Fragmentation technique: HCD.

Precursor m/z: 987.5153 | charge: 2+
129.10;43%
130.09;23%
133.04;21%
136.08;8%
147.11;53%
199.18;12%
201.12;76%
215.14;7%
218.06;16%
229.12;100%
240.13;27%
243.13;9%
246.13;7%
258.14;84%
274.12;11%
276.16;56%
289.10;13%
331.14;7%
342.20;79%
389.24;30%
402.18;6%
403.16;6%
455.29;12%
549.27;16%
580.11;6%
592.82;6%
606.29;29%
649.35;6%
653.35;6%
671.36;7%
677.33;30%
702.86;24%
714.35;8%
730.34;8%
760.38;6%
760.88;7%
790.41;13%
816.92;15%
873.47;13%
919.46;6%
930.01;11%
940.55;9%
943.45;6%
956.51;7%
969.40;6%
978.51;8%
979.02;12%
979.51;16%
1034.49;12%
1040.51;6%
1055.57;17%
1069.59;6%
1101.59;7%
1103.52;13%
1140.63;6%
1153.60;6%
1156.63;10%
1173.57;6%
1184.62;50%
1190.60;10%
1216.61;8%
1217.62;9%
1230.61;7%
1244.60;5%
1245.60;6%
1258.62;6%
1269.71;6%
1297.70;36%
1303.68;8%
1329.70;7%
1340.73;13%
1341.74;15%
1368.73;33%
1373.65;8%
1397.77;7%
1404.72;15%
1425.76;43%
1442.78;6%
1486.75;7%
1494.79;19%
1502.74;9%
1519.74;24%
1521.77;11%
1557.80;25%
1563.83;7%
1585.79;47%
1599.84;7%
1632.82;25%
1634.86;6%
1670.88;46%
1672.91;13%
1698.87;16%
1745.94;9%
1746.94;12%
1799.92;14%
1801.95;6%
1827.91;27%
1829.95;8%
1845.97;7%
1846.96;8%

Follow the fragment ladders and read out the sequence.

The neutral mass calculated from the precursor m/z 987.5153 and charge 2+ is 1973.016 Da.

y series, reading in from the C-terminus, initial value water plus a proton (19.018):
y1 147.11: +128.09 = K
y2 276.16: +129.05 = E
y3 389.24: +113.08 = L/I
y4 549.27: +160.03 = C(+57.02)
y5 606.29: +57.02 = G
y6 677.33: +71.04 = A
y7 790.41: +113.08 = L/I
y8 919.46: +129.05 = E
y9 1034.49: +115.03 = D
y10 1190.60: +156.11 = R
y11 1303.68: +113.08 = L/I
y12 1404.72: +101.04 = T
y13 1519.74: +115.02 = D
y14 1632.82: +113.08 = L/I
Mass difference, last y ion to MH+: 341.20 = residues not identified by this step

b series, read from the N-terminus, starting from a proton (1.007):
b2 229.12: +228.11 = a gap that fits D + L/I, or E + V, or M + P (order open)
b3 342.20: +113.08 = L/I
b4 455.29: +113.09 = L/I
b6 671.36: +216.07 = a gap that fits D + T, or E + S (order open)
b8 940.55: +269.19 = a gap that fits L/I + R (order open)
b9 1055.57: +115.02 = D
b10 1184.62: +129.05 = E
b11 1297.70: +113.08 = L/I
b12 1368.73: +71.03 = A
b13 1425.76: +57.03 = G
b14 1585.79: +160.03 = C(+57.02)
b15 1698.87: +113.08 = L/I
b16 1827.91: +129.04 = E
Spacing between the final b ion and MH+ minus water: 128.10 = K

From these steps alone: {228.11}LLDTLRDELAGC(cam)LEK. L stands for leucine or isoleucine, which have the same mass.

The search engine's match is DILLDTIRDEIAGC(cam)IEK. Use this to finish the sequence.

228.11 Da is DI, whose residues add up to 228.111.
Peptide mass: 1973.014 Da (calculated).

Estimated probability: 0.99
Ion assignments: {"147.11": "y(1) +K", "276.16": "y(2) +E", "389.24": "y(3) +I", "549.27": "y(4) +C(cam)", "606.29": "y(5) +G", "677.33": "y(6) +A", "790.41": "y(7) +I", "919.46": "y(8) +E", "1034.49": "y(9) +D", "1190.60": "y(10) +R", "1303.68": "y(11) +I", "1404.72": "y(12) +T", "702.86": "y(12)^2+", "1519.74": "y(13) +D", "760.38": "y(13)^2+", "1632.82": "y(14) +L", "816.92": "y(14)^2+", "873.47": "y(15)^2+ +L", "930.01": "y(16)^2+ +I", "229.12": "b(2) +DI", "342.20": "b(3) +L", "455.29": "b(4) +L", "671.36": "b(6) +DT", "940.55": "b(8) +IR", "1055.57": "b(9) +D", "1184.62": "b(10) +E", "592.82": "b(10)^2+", "1297.70": "b(11) +I", "649.35": "b(11)^2+", "1368.73": "b(12) +A", "1425.76": "b(13) +G", "1585.79": "b(14) +C(cam)", "1698.87": "b(15) +I", "1827.91": "b(16) +E", "129.10": "y(1)-H2O", "130.09": "y(1)-NH3", "258.14": "y(2)-H2O", "1173.57": "y(10)-NH3", "653.35": "b(6)-H2O", "201.12": "a(2)", "1269.71": "a(11)", "1340.73": "a(12)", "1557.80": "a(14)", "1670.88": "a(15)", "1799.92": "a(16)", "978.51": "precursor-H2O^2+", "215.14": "int. TI", "218.06": "int. GC(cam)", "243.13": "int. EI", "246.13": "int. C(cam)I-CO", "274.12": "int. C(cam)I", "289.10": "int. AGC(cam)", "331.14": "int. GC(cam)I", "402.18": "int. IAGC(cam)", "403.16": "int. C(cam)IE", "133.04": "C(cam) immonium", "760.88": "y(13)^2+ 13C", "979.02": "precursor-H2O^2+ 13C", "1341.74": "a(12) 13C"}